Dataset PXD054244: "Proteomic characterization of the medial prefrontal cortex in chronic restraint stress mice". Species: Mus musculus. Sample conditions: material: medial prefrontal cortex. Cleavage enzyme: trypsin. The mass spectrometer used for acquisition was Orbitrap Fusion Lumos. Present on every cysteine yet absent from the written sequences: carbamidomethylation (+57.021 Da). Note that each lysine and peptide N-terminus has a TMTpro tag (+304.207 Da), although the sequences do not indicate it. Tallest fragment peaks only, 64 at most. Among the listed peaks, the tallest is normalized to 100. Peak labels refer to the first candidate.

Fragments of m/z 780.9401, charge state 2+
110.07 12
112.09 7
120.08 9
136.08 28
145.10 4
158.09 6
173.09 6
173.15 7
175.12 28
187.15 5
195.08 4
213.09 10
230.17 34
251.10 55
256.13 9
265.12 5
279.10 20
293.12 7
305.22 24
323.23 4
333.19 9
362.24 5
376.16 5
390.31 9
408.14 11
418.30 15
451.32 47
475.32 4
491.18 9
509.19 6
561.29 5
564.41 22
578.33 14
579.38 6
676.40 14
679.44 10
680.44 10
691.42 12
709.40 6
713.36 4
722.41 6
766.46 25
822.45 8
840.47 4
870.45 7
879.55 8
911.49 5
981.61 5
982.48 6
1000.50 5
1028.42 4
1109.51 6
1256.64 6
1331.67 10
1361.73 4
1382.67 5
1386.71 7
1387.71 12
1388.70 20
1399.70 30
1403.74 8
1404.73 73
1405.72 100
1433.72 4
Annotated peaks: y1 at 451.32; cleaved tag at 305.22; b1 at 418.30; b2 at 578.33; b3 at 691.42; a1 at 390.31; b4 at 822.45; y4 at 870.45; b5 at 982.48; y2 at 579.38
Proposed peptide: LCLMCQK (confidence 90%)
Formula: C54[13C]14H119N13[15N]4O17S3
Error: +11.1 ppm
Protein: RING finger protein 214 (Rnf214, Q8BFU3)
Protein's organism: Mus musculus
Observed mass: 1559.866 Da